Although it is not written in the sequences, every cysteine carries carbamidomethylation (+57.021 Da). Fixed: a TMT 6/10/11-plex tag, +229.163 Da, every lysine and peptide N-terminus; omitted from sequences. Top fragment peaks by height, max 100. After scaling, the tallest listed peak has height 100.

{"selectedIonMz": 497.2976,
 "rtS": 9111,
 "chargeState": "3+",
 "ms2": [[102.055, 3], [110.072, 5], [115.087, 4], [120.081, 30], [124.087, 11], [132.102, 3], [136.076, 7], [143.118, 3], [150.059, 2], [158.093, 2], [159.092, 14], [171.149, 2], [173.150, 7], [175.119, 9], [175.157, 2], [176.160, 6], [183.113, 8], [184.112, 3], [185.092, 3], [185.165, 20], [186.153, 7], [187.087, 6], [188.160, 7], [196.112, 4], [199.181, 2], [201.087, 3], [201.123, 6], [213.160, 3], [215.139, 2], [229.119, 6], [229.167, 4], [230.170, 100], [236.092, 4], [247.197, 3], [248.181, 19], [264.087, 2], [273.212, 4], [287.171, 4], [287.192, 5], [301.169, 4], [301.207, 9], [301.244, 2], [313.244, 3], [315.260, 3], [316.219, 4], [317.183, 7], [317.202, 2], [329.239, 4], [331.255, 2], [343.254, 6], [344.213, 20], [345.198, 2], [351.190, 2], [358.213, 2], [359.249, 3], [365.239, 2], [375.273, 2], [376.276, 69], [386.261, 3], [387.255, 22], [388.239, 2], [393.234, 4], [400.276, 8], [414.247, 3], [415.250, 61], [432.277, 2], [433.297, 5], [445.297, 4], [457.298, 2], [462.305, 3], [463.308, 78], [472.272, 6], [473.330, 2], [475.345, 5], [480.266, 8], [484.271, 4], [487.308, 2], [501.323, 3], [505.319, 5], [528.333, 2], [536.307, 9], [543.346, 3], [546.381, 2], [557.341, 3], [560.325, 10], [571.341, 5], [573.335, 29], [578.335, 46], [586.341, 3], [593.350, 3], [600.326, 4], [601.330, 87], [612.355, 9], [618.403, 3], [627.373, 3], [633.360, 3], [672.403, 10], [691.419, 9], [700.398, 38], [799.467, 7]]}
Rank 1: GGAWVVIDSK (99%)
Mods: only the fixed ones | Calculated mass: 1488.8706 Da | Precursor error: +0.2 ppm | Share of listed intensity explained: 65% | Bonds covered: 9 of 9 | Neutral mass: 1488.871 Da
Assigned peaks: 376.276 y1 | 463.308 y2 | 578.335 y3 | 691.419 y4 | 287.192 b1 | 344.213 b2 | 415.250 b3 | 601.330 b4 | 700.398 b5 | 799.467 b6 | 359.249 y1-NH3 | 445.297 y2-H2O | 560.325 y3-H2O | 593.350 y9-H2O²⁺ | 316.219 a2 | 387.255 a3 | 573.335 a4 | 672.403 a5 | 185.165 int VI-CO | 201.123 int ID-CO | 213.160 int VI | 229.119 int ID | 159.092 imm. W | 230.170 intact tag

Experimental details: Derived from Emiliania huxleyi. Digestion: trypsin. Peptides were fragmented with HCD and the spectra were recorded on Q Exactive HF.